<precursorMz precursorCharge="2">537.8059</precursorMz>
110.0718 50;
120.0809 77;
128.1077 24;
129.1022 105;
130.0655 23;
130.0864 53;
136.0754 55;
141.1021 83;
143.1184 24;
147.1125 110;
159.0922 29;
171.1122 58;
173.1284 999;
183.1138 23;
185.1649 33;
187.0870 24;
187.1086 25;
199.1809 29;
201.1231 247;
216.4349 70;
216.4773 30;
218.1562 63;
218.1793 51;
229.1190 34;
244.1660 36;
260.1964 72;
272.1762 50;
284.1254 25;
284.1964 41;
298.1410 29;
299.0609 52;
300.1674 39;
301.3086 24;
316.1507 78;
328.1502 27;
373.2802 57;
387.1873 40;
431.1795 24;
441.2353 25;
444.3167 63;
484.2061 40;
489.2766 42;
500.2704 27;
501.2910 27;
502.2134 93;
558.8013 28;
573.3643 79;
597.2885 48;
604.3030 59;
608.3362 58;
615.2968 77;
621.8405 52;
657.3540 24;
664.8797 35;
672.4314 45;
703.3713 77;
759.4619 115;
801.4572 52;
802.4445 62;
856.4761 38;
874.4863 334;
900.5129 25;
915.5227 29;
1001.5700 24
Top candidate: SLDSVEALIK
Probability correct: 50%
Could also be: SLDSVEALLK, probability 50%
The I/L forms fit the peaks equally well.
Measured neutral mass: 1073.597 Da
Peak annotations, taking the likeliest candidate:
110.0718 50 <unassigned>;
120.0809 77 <unassigned>;
128.1077 24 <unassigned>;
129.1022 105 <y1-H2O>;
130.0655 23 <unassigned>;
130.0864 53 <y1-NH3>;
136.0754 55 <unassigned>;
141.1021 83 <unassigned>;
143.1184 24 <unassigned>;
147.1125 110 <y1>;
159.0922 29 <unassigned>;
171.1122 58 <unassigned>;
173.1284 999 <a2>;
183.1138 23 <b2-H2O>;
185.1649 33 <unassigned>;
187.0870 24 <unassigned>;
187.1086 25 <internal-SV>;
199.1809 29 <unassigned>;
201.1231 247 <b2>;
216.4349 70 <unassigned>;
216.4773 30 <unassigned>;
218.1562 63 <unassigned>;
218.1793 51 <unassigned>;
229.1190 34 <internal-LD>;
244.1660 36 <unassigned>;
260.1964 72 <y2>;
272.1762 50 <unassigned>;
284.1254 25 <unassigned>;
284.1964 41 <unassigned>;
298.1410 29 <b3-H2O>;
299.0609 52 <unassigned>;
300.1674 39 <unassigned>;
301.3086 24 <unassigned>;
316.1507 78 <b3>;
328.1502 27 <unassigned>;
373.2802 57 <y3>;
387.1873 40 <internal-SVEA>;
431.1795 24 <internal-DSVE>;
441.2353 25 <unassigned>;
444.3167 63 <y4>;
484.2061 40 <unassigned>;
489.2766 42 <unassigned>;
500.2704 27 <unassigned>;
501.2910 27 <unassigned>;
502.2134 93 <unassigned>;
558.8013 28 <unassigned>;
573.3643 79 <y5>;
597.2885 48 <unassigned>;
604.3030 59 <unassigned>;
608.3362 58 <unassigned>;
615.2968 77 <unassigned>;
621.8405 52 <unassigned>;
657.3540 24 <unassigned>;
664.8797 35 <unassigned>;
672.4314 45 <y6>;
703.3713 77 <unassigned>;
759.4619 115 <y7>;
801.4572 52 <unassigned>;
802.4445 62 <unassigned>;
856.4761 38 <y8-H2O>;
874.4863 334 <y8>;
900.5129 25 <unassigned>;
915.5227 29 <unassigned>;
1001.5700 24 <unassigned>

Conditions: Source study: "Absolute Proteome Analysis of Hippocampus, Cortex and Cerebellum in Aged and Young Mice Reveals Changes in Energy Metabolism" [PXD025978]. This sample is of Mus musculus origin. Recorded for this sample: strain: C57BL/10J; extract: SDS lysate, MED FASP LysC and trypsin digest. The digest was prepared with trypsin. Spectra from Q Exactive HF, fragmentation method HCD.